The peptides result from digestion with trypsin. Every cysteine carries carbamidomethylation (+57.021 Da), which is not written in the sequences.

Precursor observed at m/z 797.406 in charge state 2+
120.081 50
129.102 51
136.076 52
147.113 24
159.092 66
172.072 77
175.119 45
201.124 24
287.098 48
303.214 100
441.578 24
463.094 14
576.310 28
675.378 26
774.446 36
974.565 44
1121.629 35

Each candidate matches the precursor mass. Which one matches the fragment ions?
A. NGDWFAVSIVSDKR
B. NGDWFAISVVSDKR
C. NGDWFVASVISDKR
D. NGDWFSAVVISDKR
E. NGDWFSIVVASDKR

NGDWFSIVVASDKR (E).

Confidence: 99%
Fragment annotation:
m/z 120.081: imm. F
m/z 159.092: imm. W
m/z 172.072: b2
m/z 175.119: y1
m/z 201.124: int SI
m/z 287.098: b3
m/z 303.214: y2
m/z 576.310: y5
m/z 675.378: y6
m/z 774.446: y7
m/z 974.565: y9
m/z 1121.629: y10